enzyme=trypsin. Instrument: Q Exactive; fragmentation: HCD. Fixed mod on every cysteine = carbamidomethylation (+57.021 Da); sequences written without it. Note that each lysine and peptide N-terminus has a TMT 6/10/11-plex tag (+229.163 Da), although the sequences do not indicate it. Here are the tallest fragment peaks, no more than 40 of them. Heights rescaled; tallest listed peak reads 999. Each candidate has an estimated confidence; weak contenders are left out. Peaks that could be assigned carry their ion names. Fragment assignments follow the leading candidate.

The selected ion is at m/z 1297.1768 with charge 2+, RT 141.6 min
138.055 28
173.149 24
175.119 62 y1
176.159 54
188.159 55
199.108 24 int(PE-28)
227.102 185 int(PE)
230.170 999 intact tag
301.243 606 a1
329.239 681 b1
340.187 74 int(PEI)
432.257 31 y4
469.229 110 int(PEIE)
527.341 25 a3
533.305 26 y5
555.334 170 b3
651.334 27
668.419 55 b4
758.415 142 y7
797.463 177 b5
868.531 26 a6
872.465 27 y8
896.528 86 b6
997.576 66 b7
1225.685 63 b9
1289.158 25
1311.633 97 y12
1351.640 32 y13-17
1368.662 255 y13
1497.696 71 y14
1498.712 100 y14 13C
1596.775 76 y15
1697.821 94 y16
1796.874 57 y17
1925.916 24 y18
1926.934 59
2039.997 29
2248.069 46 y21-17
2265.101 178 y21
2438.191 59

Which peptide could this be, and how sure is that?
VPEIEVTVEGPNNNNPQTSAVR
Confidence: 99%